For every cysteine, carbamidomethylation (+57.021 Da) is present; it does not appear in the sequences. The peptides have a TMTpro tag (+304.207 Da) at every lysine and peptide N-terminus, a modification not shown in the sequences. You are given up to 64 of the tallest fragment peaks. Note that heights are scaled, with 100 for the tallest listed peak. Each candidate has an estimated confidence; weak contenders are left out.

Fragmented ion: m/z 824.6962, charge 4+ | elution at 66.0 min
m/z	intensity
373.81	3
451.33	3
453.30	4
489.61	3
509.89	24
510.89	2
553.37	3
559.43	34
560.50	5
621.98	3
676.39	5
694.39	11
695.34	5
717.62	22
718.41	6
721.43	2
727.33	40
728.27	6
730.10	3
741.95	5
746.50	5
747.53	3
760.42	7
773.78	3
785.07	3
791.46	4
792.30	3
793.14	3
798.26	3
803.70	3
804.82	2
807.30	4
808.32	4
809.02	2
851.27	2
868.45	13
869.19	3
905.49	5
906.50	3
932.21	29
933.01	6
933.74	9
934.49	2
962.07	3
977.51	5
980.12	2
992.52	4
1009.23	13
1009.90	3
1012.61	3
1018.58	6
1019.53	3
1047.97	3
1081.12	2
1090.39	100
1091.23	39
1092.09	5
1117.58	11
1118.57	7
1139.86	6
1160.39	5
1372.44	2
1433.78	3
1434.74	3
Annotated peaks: b8 2+ at 509.89, y5 at 553.37, b9 2+ at 559.43, b4-H2O at 676.39, b4 at 694.39, b4 iso1 at 695.34, y13 2+ at 717.62, y17 3+ at 727.33, b5 at 791.46, y22 3+ at 868.45, b7 at 905.49, b7 iso1 at 906.50, b13 2+ at 932.21, y14 2+ at 933.74, y9 at 977.51, b8 at 1018.58, b8 iso1 at 1019.53, y17 2+ at 1090.39, b9 at 1117.58, b9 iso1 at 1118.57, y18 2+ at 1139.86, b17 2+ at 1160.39, y13 at 1433.78, y13 iso1 at 1434.74
Candidate peptides: {"ACSAPGGLVPSEKPPMMPQAQPAIPR": "90%"}
Elemental formula: C132[13C]14H241N35[15N]4O40S3
Theoretical neutral mass: 3294.7536 Da
Error: +0.6 ppm
Matched intensity: 66%
Backbone bonds with an ion: 9 of 25
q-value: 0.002
From protein: Phospholipid transfer protein C2CD2L (C2CD2L, O14523)
Position in protein: 259-284
Species: Homo sapiens
Measured neutral mass: 3294.756 Da
Residues the ladder does not order: A1-A4, P10-E12, P14-M17, P18-Q21, P22-R26

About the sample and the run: In terms of species, the sample is from Homo sapiens. The sample: material: retina (macular punch inferior to fovea); mixed in multiplex: post-mortem interval 12 h and 18 h, 7 donors; fraction: high pH fraction 28% acetonitrile. Protein cleavage by trypsin. Acquisition: CID on Orbitrap Eclipse. Fragment tolerance: 0.5 m/z.